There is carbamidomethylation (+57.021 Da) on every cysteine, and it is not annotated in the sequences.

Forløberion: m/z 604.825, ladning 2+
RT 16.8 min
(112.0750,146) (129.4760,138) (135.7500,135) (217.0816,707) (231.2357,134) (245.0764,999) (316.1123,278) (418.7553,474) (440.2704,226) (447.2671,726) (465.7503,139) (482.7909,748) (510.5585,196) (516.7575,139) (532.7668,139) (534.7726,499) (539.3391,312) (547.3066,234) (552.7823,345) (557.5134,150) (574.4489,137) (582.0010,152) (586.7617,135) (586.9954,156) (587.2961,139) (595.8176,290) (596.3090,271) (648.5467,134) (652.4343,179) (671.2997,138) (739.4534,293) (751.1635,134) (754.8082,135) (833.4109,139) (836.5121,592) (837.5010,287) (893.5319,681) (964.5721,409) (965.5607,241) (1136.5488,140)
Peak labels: 440.27 -> y3, 539.34 -> y4, 739.45 -> y6, 836.51 -> y7, 418.76 -> y7^2, 893.53 -> y8, 447.27 -> y8^2, 964.57 -> y9, 482.79 -> y9^2, 547.31 -> y10^2, 245.08 -> b2, 316.11 -> b3, 217.08 -> a2, 595.82 -> prec-H2O^2, 596.31 -> prec-NH3^2
Suggested sequence: DEAGPSIVHRK
Match confidence: secure, 99%
Other possibilities: none in contention
PTMs: none; Theoretical neutral mass: 1207.6309 Da; Matched intensity: 62%; Backbone bonds with an ion: 7 of 10

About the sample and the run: In terms of species, the sample is from Homo sapiens. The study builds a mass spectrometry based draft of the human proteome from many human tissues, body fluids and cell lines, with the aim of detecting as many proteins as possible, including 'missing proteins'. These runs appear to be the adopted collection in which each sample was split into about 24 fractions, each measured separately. Tandem mass spectra were obtained by HCD.